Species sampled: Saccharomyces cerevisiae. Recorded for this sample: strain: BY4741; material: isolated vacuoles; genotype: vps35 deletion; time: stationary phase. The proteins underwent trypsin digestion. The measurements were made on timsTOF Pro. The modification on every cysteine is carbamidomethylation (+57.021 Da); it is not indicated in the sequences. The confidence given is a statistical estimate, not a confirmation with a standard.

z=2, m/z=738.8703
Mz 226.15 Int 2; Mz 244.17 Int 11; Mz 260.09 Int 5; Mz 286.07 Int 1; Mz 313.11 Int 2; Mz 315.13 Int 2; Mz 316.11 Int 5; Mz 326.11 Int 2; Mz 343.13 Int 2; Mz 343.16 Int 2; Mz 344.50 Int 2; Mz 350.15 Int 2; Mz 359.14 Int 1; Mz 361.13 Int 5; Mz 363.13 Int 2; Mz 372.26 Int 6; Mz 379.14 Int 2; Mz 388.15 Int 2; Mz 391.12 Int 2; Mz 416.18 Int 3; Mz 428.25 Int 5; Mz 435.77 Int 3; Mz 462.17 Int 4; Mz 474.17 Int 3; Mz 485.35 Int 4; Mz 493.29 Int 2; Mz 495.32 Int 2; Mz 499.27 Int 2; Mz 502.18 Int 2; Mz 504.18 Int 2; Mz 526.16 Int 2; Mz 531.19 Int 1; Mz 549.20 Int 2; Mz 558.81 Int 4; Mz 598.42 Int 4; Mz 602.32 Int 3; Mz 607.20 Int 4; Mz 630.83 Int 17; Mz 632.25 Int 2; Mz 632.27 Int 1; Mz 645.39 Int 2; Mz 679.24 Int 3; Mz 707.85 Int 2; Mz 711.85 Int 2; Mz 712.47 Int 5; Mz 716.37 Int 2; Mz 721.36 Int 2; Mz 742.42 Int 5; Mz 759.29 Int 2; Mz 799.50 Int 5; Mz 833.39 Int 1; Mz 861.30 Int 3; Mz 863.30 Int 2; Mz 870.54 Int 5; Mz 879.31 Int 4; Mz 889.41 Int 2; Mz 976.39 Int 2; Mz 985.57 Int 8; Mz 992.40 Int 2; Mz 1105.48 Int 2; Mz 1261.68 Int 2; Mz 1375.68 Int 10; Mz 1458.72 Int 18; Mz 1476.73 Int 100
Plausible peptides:
1) TDGSMDASNILKPK	0.99
Elemental formula: C61H105N17O23S; Error: -2.0 ppm; Intensity explained: 71%; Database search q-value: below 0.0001
Identified fragments:
Mz 226.15 Int 2 "?"; Mz 244.17 Int 11 "y2"; Mz 260.09 Int 5 "internal-DGS"; Mz 286.07 Int 1 "?"; Mz 313.11 Int 2 "?"; Mz 315.13 Int 2 "?"; Mz 316.11 Int 5 "?"; Mz 326.11 Int 2 "?"; Mz 343.13 Int 2 "b4-H2O"; Mz 343.16 Int 2 "?"; Mz 344.50 Int 2 "?"; Mz 350.15 Int 2 "?"; Mz 359.14 Int 1 "?"; Mz 361.13 Int 5 "b4"; Mz 363.13 Int 2 "?"; Mz 372.26 Int 6 "y3"; Mz 379.14 Int 2 "?"; Mz 388.15 Int 2 "internal-DASN"; Mz 391.12 Int 2 "?"; Mz 416.18 Int 3 "?"; Mz 428.25 Int 5 "internal-SNIL"; Mz 435.77 Int 3 "y8²⁺"; Mz 462.17 Int 4 "?"; Mz 474.17 Int 3 "b5-H2O"; Mz 485.35 Int 4 "y4"; Mz 493.29 Int 2 "y9²⁺"; Mz 495.32 Int 2 "?"; Mz 499.27 Int 2 "?"; Mz 502.18 Int 2 "?"; Mz 504.18 Int 2 "?"; Mz 526.16 Int 2 "?"; Mz 531.19 Int 1 "?"; Mz 549.20 Int 2 "?"; Mz 558.81 Int 4 "y10²⁺"; Mz 598.42 Int 4 "y5"; Mz 602.32 Int 3 "y11²⁺"; Mz 607.20 Int 4 "b6"; Mz 630.83 Int 17 "y12²⁺"; Mz 632.25 Int 2 "?"; Mz 632.27 Int 1 "?"; Mz 645.39 Int 2 "?"; Mz 679.24 Int 3 "?"; Mz 707.85 Int 2 "?"; Mz 711.85 Int 2 "?"; Mz 712.47 Int 5 "y6"; Mz 716.37 Int 2 "?"; Mz 721.36 Int 2 "?"; Mz 742.42 Int 5 "?"; Mz 759.29 Int 2 "?"; Mz 799.50 Int 5 "y7"; Mz 833.39 Int 1 "?"; Mz 861.30 Int 3 "b9-H2O"; Mz 863.30 Int 2 "?"; Mz 870.54 Int 5 "y8"; Mz 879.31 Int 4 "b9"; Mz 889.41 Int 2 "?"; Mz 976.39 Int 2 "?"; Mz 985.57 Int 8 "y9"; Mz 992.40 Int 2 "b10"; Mz 1105.48 Int 2 "b11"; Mz 1261.68 Int 2 "?"; Mz 1375.68 Int 10 "y13"; Mz 1458.72 Int 18 "?"; Mz 1476.73 Int 100 "p"